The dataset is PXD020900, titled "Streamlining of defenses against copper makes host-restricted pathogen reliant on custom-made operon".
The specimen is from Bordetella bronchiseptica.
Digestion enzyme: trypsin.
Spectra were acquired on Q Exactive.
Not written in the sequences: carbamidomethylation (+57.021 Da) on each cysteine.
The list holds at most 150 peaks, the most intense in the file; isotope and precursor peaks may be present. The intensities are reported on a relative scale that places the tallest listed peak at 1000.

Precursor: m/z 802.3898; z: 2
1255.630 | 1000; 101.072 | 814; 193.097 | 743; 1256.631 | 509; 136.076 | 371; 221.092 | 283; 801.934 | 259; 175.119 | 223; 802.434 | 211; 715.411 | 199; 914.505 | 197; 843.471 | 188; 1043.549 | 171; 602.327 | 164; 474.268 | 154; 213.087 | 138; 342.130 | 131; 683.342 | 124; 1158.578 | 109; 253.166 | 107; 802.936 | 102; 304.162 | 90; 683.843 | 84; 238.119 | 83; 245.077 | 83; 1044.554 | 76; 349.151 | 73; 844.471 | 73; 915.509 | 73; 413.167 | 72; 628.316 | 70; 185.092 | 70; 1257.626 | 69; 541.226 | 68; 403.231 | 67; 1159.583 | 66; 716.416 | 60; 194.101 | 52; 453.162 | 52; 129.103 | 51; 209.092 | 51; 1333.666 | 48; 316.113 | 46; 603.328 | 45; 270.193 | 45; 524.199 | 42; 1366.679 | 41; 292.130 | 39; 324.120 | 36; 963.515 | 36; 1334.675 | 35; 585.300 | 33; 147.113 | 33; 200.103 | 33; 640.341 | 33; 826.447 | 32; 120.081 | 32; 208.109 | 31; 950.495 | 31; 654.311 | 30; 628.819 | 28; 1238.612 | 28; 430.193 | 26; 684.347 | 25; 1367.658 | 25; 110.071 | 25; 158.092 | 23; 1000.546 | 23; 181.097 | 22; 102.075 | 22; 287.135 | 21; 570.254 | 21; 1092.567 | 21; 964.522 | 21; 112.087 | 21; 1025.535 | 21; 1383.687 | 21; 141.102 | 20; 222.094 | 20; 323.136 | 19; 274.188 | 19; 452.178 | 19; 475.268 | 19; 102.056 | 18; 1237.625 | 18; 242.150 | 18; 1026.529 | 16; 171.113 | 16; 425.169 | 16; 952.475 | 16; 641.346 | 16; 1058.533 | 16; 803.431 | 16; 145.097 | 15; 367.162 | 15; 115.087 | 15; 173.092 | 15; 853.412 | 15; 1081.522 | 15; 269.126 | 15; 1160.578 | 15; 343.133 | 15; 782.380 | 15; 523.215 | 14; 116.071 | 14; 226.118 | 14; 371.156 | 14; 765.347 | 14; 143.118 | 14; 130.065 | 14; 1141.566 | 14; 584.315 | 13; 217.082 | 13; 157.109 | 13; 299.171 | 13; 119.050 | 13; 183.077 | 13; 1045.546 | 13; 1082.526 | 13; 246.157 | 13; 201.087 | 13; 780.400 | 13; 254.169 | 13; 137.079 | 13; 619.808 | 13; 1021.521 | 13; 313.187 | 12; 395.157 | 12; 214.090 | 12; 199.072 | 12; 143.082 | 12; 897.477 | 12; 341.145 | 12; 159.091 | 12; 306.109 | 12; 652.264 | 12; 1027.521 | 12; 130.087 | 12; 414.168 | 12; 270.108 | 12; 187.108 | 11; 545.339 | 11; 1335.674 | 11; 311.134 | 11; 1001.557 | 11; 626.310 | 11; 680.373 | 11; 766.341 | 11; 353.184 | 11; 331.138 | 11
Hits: {"GYQPDEAQLQAVER": "near certain, 99%"}
Theoretical neutral mass: 1602.7638 Da; Explained intensity: 78%; Backbone bonds with an ion: 12 of 13; Protein match: ATPase, AFG1 family (L490_3434, A0ABR4RDR3); Protein positions: 15-28; Species: Bordetella bronchiseptica; Stretches of unproven order: G1-Y2
Annotation: y1 175.119; y2 304.162; y3 403.231; y4 474.268; y5 602.327; y6 715.411; y7 843.471; y8 914.505; y9 1043.549; y10 1158.578; y11 1255.630; y11++ 628.316; y12 1383.687; b2 221.092; b3 349.151; y1-H2O 157.109; y1-NH3 158.092; y2-NH3 287.135; y5-H2O 584.315; y5-NH3 585.300; y7-NH3 826.447; y8-NH3 897.477; y9-H2O 1025.535; y11-H2O 1237.625; y11-NH3 1238.612; y11-NH3++ 619.808; y12-H2O++ 683.342; b3-H2O 331.138; a2 193.097; int(AV-CO) 143.118; int(AV) 171.113; int(EA-CO) 173.092; int(EA-H2O) 183.077; int(PD-CO) 185.092; int(AQ) 200.103; int(EA) 201.087; int(PD) 213.087; int(DE-CO) 217.082; int(QP) 226.118; int(QL) 242.150; int(DE) 245.077; int(YQ) 292.130; int(QAV) 299.171; int(AQL) 313.187; int(DEA) 316.113; int(PDE-H2O) 324.120; int(QPD) 341.145; int(PDE) 342.130; int(PDEA) 413.167; int(PDEAQ) 541.226; int(PDEAQL) 654.311; Imm-Q 101.072; Imm-E 102.056; Imm-R-NH3 112.087; Imm-Y 136.076; Imm-Q isotope 102.075; Imm-Y isotope 137.079; a2 isotope 194.101; int(PD) isotope 214.090; b2 isotope 222.094; int(PDE) isotope 343.133; int(PDEA) isotope 414.168; y4 isotope 475.268; y5 isotope 603.328; y11++ isotope 628.819; y12-H2O++ isotope 683.843; y12-H2O++ 2nd isotope 684.347; y6 isotope 716.416; y7 isotope 844.471; y8 isotope 915.509; y9 isotope 1044.554; y10 isotope 1159.583; y10 2nd isotope 1160.578; y11 isotope 1256.631; y11 2nd isotope 1257.626